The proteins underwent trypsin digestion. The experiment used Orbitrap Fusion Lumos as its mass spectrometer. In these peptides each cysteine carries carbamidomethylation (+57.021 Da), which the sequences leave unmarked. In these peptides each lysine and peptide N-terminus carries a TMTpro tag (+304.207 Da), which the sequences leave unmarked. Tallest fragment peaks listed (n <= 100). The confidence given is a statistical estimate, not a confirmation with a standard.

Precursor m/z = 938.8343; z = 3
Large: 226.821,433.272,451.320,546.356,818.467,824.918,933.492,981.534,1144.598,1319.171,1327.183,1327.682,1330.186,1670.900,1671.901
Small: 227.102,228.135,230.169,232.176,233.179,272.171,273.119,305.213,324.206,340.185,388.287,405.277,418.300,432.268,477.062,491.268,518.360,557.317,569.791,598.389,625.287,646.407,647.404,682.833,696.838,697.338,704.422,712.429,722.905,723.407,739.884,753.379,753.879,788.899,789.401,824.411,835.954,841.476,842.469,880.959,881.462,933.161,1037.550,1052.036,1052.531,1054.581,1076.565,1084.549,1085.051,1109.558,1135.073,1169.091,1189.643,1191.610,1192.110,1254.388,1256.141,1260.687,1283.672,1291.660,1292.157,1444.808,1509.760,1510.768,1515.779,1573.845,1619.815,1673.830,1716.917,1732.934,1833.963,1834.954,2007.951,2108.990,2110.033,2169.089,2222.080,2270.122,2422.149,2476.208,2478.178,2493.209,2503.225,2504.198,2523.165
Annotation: nothing assigned
Possible peptides: unknown